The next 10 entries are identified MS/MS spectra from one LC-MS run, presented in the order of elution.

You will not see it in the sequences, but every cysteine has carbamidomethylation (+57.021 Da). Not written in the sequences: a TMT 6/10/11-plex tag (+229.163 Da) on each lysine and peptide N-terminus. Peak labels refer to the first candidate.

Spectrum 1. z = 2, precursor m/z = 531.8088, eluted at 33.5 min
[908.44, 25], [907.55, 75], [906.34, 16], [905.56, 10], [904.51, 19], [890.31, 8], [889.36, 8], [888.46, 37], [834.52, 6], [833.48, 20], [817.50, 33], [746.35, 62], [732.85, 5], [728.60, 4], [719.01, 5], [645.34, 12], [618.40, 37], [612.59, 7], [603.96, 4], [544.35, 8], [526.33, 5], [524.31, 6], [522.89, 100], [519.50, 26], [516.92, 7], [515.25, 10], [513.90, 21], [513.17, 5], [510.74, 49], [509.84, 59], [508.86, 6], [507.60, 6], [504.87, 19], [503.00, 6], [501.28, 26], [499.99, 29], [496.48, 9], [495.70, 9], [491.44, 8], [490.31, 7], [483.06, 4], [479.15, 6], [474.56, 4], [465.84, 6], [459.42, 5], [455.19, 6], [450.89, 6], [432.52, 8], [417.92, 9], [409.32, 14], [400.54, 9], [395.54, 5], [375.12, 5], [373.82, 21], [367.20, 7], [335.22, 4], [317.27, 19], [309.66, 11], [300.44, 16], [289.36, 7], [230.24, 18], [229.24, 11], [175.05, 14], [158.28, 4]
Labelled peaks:
175.05	y1
544.35	y5
645.34	y6
746.35	y7
373.82	y7 2+
519.50	b3
618.40	b4
817.50	b6
888.46	b7
526.33	y5-H2O
501.28	b3-H2O
289.36	a1
491.44	a3
317.27	y3 or b1
522.89	precursor-H2O 2+
889.36	b7 iso1
Possible sequences: {"STTVQAAR": "firm"}
Theoretical neutral mass: 1061.6032 Da
Share of listed intensity explained: 41%
Order taken from the database: Q5-A6

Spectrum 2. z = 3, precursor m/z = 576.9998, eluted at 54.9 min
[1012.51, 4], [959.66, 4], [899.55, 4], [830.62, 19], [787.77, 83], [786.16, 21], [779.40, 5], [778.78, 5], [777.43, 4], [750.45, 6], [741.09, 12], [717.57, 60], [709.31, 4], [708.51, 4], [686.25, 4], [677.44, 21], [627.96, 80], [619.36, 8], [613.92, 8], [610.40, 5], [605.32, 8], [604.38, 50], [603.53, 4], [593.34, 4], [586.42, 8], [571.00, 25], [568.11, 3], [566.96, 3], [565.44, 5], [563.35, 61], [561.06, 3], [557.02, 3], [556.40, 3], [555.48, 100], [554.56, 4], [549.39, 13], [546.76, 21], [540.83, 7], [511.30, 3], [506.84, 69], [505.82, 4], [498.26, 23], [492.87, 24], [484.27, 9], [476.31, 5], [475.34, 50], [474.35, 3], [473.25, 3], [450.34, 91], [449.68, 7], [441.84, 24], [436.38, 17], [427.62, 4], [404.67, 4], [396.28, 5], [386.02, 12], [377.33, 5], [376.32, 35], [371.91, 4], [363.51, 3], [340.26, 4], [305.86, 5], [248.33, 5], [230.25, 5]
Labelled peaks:
376.32	y1
475.34	y2
604.38	y3
717.57	y4
830.62	y5
959.66	y6
473.25	b2
610.40	b3
386.02	b4 2+
899.55	b5
450.34	b5 2+
1012.51	b6
506.84	b6 2+
563.35	b7 2+
627.96	b8 2+
677.44	b9 2+
586.42	y3-H2O
593.34	b3-NH3
571.00	precursor-H2O 3+
377.33	y1 iso1
476.31	y2 iso1
605.32	y3 iso1
Possible sequences: {"RSHCEILEVK": "firm"}
Theoretical neutral mass: 1727.9758 Da
Share of listed intensity explained: 56%
Order taken from the database: R1-S2

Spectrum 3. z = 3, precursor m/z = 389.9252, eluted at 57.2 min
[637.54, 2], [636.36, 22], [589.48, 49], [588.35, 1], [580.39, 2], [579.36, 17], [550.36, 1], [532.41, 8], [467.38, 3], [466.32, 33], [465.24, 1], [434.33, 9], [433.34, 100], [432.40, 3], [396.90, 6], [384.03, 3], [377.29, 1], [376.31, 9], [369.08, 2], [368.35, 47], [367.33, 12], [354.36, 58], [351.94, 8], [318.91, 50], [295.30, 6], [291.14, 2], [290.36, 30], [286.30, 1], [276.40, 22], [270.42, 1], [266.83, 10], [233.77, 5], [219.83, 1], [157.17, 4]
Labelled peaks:
376.31	y1
433.34	y2
532.41	y3
266.83	y3 2+
589.48	y4
295.30	y4 2+
351.94	y5 2+
367.33	b1
466.32	b2
233.77	b2 2+
579.36	b3
290.36	b3 2+
636.36	b4
318.91	b4 2+
368.35	b5 2+
396.90	b6 2+
384.03	precursor-H2O 3+
377.29	y1 iso1
434.33	y2 iso1
467.38	b2 iso1
580.39	b3 iso1
637.54	b4 iso1
Possible sequences: {"HVLGVGK": "firm"}
Theoretical neutral mass: 1166.7541 Da
Share of listed intensity explained: 82%
Order taken from the database: none

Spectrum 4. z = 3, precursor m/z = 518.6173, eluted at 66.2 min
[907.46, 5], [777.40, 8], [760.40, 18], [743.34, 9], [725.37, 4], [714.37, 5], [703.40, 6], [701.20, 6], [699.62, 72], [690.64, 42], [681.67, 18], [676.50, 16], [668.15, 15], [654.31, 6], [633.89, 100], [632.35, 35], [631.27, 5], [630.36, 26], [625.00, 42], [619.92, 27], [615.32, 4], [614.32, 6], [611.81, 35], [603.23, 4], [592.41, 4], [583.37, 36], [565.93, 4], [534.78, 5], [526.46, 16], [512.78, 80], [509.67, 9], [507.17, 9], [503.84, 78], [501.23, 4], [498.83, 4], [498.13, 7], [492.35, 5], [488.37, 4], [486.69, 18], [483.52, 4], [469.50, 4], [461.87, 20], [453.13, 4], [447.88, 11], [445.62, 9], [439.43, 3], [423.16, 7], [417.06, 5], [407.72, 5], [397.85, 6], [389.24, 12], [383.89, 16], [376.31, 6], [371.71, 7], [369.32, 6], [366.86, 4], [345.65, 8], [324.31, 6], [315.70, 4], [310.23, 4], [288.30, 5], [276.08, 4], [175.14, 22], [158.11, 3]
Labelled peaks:
175.14	y1
288.30	y2
389.24	y3
632.35	y5
760.40	y6
907.46	y7
461.87	b5 2+
526.46	b6 2+
583.37	b7 2+
633.89	b8 2+
690.64	b9 2+
158.11	y1-NH3
743.34	y6-NH3
630.36	b3-NH3
777.40	b4-NH3
625.00	b8-H2O 2+
681.67	b9-H2O 2+
512.78	precursor-H2O 3+
631.27	b3-NH3 iso1
Possible sequences: {"RFNFQENTIR": "firm"}
Theoretical neutral mass: 1552.8313 Da
Share of listed intensity explained: 51%
Order taken from the database: R1-N3

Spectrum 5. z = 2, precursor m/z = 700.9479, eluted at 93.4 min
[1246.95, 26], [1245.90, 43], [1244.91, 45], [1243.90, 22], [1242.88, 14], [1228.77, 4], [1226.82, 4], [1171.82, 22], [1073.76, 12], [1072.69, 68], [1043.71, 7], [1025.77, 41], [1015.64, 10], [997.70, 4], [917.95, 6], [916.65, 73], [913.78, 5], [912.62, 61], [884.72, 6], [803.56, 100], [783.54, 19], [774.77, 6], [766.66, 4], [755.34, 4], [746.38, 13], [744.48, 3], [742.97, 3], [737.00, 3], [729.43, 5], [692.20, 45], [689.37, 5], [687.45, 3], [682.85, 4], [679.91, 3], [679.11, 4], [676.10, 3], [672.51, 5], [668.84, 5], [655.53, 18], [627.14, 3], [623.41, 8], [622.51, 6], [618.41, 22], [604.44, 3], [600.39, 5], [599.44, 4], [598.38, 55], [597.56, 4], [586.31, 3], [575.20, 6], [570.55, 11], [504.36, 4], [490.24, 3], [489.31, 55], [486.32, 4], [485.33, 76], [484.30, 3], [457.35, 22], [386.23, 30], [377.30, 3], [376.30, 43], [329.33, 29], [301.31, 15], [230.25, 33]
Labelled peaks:
376.30	y1
489.31	y2
618.41	y3
746.38	y4
803.56	y5
916.65	y6
1015.64	y7
1072.69	y8
329.33	b1
386.23	b2
485.33	b3
598.38	b4
655.53	b5
783.54	b6
912.62	b7
1025.77	b8
600.39	y3-H2O
729.43	y4-NH3
301.31	a1
457.35	a3
570.55	a4
692.20	precursor-H2O 2+
377.30	y1 iso1
486.32	b3 iso1
490.24	y2 iso1
599.44	b4 iso1
913.78	b7 iso1
1073.76	y8 iso1
Possible sequences: {"VGVIGQEIK": "firm"}
Theoretical neutral mass: 1399.8804 Da
Share of listed intensity explained: 72%
Order taken from the database: none

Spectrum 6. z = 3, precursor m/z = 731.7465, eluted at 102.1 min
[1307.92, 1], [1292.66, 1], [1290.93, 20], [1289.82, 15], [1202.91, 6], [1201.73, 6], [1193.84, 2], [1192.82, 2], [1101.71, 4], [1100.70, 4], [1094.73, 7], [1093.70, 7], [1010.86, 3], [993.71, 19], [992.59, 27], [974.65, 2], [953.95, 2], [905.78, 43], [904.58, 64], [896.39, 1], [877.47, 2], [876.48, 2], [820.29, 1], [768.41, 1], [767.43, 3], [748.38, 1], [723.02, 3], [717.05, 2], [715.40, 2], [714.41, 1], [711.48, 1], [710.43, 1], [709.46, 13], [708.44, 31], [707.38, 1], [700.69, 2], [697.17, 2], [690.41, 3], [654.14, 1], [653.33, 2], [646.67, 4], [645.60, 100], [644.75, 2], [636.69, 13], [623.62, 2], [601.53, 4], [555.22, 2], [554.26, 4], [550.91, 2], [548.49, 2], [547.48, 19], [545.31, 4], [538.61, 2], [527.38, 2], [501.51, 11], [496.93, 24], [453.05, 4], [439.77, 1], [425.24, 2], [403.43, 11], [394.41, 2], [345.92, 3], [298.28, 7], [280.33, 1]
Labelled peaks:
554.26	y4
653.33	y5
767.43	y6
992.59	y8
496.93	y8 2+
1093.70	y9
547.48	y9 2+
1289.82	y11
645.60	y11 2+
545.31	b3
708.44	b4
403.43	b5 2+
904.58	b6
501.51	b7 2+
1100.70	b8
1201.73	b9
601.53	b9 2+
527.38	b3-H2O
690.41	b4-H2O
636.69	y11-H2O 2+ or y11-NH3 2+
555.22	y4 iso1
654.14	y5 iso1
709.46	b4 iso1
768.41	y6 iso1
993.71	y8 iso1
1101.71	b8 iso1
Possible sequences: {"TLTYPVPVTPQNVEHLR": "firm"}
Theoretical neutral mass: 2192.2156 Da
Share of listed intensity explained: 73%
Order taken from the database: T1-T3, P10-Q11, E14-R17

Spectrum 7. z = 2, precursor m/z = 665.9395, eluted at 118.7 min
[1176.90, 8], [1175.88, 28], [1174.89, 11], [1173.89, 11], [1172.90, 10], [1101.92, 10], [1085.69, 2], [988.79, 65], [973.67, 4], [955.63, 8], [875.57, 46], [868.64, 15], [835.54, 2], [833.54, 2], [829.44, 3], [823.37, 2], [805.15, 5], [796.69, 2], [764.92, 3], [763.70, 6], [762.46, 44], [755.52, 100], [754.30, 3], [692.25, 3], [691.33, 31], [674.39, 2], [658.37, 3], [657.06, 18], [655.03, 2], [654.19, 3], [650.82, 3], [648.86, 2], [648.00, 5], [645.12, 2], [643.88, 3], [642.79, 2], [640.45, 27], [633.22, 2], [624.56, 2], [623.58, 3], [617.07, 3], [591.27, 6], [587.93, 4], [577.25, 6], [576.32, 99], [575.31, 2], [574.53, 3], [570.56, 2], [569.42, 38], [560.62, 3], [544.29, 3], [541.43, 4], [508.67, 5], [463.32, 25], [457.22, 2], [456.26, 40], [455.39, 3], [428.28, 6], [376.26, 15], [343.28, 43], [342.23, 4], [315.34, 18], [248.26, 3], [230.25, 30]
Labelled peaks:
376.26	y1
463.32	y2
576.32	y3
691.33	y4
762.46	y5
875.57	y6
988.79	y7
343.28	b1
456.26	b2
569.42	b3
640.45	b4
755.52	b5
868.64	b6
955.63	b7
674.39	y4-NH3
315.34	a1
428.28	a2
541.43	a3
657.06	precursor-H2O 2+
457.22	b2 iso1
570.56	b3 iso1
577.25	y3 iso1
692.25	y4 iso1
Possible sequences: {"IILADLSK": "firm"}
Theoretical neutral mass: 1329.8637 Da
Share of listed intensity explained: 75%
Order taken from the database: none

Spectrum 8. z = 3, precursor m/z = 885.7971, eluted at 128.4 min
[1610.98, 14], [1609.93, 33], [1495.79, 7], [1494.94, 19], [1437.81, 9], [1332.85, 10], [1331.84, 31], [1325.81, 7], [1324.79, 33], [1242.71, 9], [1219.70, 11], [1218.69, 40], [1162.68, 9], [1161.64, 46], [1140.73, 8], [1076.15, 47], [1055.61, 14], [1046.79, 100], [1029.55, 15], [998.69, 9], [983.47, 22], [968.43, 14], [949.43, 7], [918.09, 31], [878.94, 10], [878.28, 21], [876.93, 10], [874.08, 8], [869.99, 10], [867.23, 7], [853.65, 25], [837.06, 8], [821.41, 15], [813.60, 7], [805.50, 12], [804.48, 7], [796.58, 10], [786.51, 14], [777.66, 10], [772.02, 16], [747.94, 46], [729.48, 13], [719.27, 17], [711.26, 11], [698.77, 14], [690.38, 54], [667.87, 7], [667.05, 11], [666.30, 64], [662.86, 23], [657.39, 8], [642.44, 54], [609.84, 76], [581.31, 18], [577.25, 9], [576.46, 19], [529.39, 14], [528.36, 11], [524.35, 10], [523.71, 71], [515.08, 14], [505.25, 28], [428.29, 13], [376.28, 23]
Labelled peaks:
376.28	y1
505.25	y2
576.46	y3
690.38	y4
821.41	y5
949.43	y7
1046.79	y8
523.71	y8 2+
1161.64	y9
581.31	y9 2+
1324.79	y10
662.86	y10 2+
1437.81	y11
719.27	y11 2+
428.29	b2
529.39	b3
642.44	b4
729.48	b5
786.51	b6
998.69	b8
1055.61	b9
1218.69	b10
609.84	b10 2+
1331.84	b11
666.30	b11 2+
1494.94	b12
747.94	b12 2+
1609.93	b13
805.50	b13 2+
918.09	b16 2+
983.47	b17 2+
1076.15	b19 2+
1140.73	b20 2+
804.48	y5-NH3
1029.55	y8-NH3
657.39	b11-H2O 2+
796.58	b13-H2O 2+
1162.68	y9 iso1
1219.70	b10 iso1
1325.81	y10 iso1
1332.85	b11 iso1
1495.79	b12 iso1
1610.98	b13 iso1
Possible sequences: {"VVTISGPDGYIYDPAGMNAEK": "firm"}
Theoretical neutral mass: 2654.3667 Da
Share of listed intensity explained: 82%
Order taken from the database: V1-V2, P7-D8, A15-G16

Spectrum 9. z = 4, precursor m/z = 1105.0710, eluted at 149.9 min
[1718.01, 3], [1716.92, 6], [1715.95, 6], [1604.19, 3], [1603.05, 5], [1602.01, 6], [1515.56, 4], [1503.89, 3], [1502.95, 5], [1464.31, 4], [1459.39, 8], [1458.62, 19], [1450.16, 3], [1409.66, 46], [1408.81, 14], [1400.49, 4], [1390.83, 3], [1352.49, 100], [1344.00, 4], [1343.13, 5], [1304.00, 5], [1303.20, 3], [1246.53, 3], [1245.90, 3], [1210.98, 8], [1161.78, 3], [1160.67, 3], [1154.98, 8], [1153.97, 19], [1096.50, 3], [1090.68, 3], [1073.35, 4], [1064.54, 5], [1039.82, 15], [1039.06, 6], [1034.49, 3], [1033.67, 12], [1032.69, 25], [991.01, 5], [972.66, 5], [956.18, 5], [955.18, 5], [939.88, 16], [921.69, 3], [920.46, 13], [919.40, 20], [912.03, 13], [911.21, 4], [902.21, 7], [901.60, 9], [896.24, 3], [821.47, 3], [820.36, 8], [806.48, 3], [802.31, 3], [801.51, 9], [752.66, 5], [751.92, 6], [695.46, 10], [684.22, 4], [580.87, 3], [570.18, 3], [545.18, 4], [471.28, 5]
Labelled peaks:
955.18	y15 2+
1153.97	y19 2+
1245.90	y21 2+
1303.20	y22 2+
939.88	y24 3+
1458.62	y25 2+
820.36	b5
919.40	b6
1032.69	b7
1160.67	b9
695.46	b11 2+
1502.95	b12
1602.01	b13
1715.95	b14
1409.66	y10-NH3
901.60	b6-H2O or y23 3+
1408.81	y24 2+ or y10-H2O
821.47	b5 iso1
920.46	b6 iso1
1033.67	b7 iso1
1161.78	b9 iso1
1503.89	b12 iso1
1603.05	b13 iso1
1716.92	b14 iso1
Possible sequences: {"TDCTLVIGANDIVNPDALDNPASPIANM[+15.9949]PVIHAWEAK": "good"}
Theoretical neutral mass: 4416.2500 Da
Share of listed intensity explained: 47%
Order taken from the database: T1-L5, G8-A9, N10-D11, A17-L18, D19-A22, S23-K37

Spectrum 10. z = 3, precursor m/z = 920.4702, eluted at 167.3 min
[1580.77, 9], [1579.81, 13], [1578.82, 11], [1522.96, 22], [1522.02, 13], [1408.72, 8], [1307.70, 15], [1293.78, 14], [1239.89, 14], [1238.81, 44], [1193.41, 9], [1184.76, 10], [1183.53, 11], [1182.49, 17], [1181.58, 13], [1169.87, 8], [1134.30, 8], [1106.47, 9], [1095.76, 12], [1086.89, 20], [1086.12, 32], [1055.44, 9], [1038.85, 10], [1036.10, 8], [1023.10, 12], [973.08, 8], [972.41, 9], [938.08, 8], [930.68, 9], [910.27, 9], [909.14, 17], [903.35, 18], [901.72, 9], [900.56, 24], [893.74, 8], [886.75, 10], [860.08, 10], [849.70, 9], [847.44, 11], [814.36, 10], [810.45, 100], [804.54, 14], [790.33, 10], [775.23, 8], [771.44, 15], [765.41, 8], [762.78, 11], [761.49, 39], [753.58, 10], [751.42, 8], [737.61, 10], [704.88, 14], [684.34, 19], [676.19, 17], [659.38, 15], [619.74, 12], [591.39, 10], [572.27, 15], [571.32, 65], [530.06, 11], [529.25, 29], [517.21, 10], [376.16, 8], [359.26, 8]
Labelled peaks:
359.26	y3
571.32	y5
684.34	y6
771.44	y7
900.56	y8
1181.58	y11
591.39	y11 2+
1238.81	y12
619.74	y12 2+
529.25	b3
1408.72	b10
761.49	b11 2+
1578.82	b12
790.33	b12 2+
930.68	b15 2+
1038.85	b17 2+
1086.12	b18-H2O 2+
530.06	b3 iso1
572.27	y5 iso1
901.72	y8 iso1
1239.89	y12 iso1
1579.81	b12 iso1
Possible sequences: {"DLAPAYCDCLLGPLAESLPDALR": "good"}
Theoretical neutral mass: 2758.3873 Da
Share of listed intensity explained: 43%
Order taken from the database: D1-A3, P4-L10, P13-A15, P19-D20, A21-R23

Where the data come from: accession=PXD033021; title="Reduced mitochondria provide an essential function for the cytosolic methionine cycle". The analysed material came from Paratrimastix pyriformis. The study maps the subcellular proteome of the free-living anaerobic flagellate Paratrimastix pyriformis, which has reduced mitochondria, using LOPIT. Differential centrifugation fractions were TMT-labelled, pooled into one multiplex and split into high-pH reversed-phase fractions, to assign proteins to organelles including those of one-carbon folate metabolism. Sample conditions: material: cells; tmt channels: differential centrifugation subcellular fractions (LOPIT). The protease used was trypsin. The spectra come from Orbitrap Fusion, and fragmentation was by CID. Fragments were measured at unit resolution, so match them within 0.5 m/z.